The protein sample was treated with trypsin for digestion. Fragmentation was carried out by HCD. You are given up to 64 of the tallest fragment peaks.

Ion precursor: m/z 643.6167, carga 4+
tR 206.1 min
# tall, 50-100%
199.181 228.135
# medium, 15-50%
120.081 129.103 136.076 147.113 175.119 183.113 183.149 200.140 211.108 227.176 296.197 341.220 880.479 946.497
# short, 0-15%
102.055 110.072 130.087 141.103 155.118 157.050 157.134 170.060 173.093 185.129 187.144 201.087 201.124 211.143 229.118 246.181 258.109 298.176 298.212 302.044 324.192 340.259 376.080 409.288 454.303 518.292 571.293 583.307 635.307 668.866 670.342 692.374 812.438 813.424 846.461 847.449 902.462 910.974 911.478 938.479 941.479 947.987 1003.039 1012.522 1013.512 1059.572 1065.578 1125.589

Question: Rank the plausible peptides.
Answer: LNIIIIAEGAIDRNGKPISSSYVK (confidence 0.99)

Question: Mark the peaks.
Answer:
102.055 → Imm-E
129.103 → y_1-H2O
130.087 → y_1-NH3
136.076 → Imm-Y
147.113 → y_1
157.134 → internal IA-CO
173.093 → internal AE-CO
183.113 → internal IS-H2O
183.149 → internal PI-CO
185.129 → internal IA
199.181 → internal II-CO
200.140 → a_2
201.087 → internal AE
201.124 → internal IS
211.108 → b_2-NH3
211.143 → internal PI
227.176 → internal II
228.135 → b_2
229.118 → internal ID
246.181 → y_2
258.109 → internal AEG
298.176 → internal PIS
298.212 → internal IIA
324.192 → b_3-NH3
340.259 → internal III
341.220 → b_3
454.303 → b_4
583.307 → y_5
635.307 → internal PISSSY
670.342 → y_6
846.461 → y_16^2
880.479 → y_8
902.462 → y_17-NH3^2
910.974 → y_17^2
911.478 → y_17^2 13C
946.497 → y_18^2
1003.039 → y_19^2
1059.572 → y_20^2

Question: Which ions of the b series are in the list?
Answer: b2, b3 and b4.

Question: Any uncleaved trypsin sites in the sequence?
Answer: Cleavage did not occur after R13; the total is 1.

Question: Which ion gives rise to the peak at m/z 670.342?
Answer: The peak at m/z 670.342 is assigned to y_6, which represents the last 6 residues (SSSYVK), charge 1+.

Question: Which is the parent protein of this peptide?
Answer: ATP-dependent 6-phosphofructokinase, liver type (PFKL, P17858), residues 257 to 280.